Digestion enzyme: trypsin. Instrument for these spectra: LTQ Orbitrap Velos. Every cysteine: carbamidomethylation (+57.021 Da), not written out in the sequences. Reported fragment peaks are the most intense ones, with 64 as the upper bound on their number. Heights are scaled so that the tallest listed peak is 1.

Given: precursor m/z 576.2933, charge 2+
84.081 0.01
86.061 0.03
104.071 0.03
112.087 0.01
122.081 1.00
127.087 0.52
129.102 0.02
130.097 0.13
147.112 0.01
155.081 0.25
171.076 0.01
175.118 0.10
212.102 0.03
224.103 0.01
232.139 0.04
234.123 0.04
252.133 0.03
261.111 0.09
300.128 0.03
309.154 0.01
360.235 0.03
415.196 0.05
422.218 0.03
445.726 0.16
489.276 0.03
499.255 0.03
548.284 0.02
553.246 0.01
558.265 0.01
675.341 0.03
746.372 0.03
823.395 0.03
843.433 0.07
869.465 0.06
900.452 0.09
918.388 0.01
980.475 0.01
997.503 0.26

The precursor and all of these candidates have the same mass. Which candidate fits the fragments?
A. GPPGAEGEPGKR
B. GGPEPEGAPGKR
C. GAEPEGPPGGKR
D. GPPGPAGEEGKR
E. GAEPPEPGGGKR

Answer: D (GPPGPAGEEGKR).

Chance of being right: 0.99
Peak annotations: 127.087: a2 | 997.503: y10 | 155.081: b2 | 175.118: y1 | 900.452: y9 | 843.433: y8 | 234.123: b3-H2O | 360.235: y3 | 675.341: y6 | 252.133: b3 | 489.276: y4 | 746.372: y7 | 422.218: y8++ | 499.255: y10++ | 112.087: Imm-R-NH3 | 309.154: b4 | 84.081: Imm-K-NH3 | 980.475: y10-NH3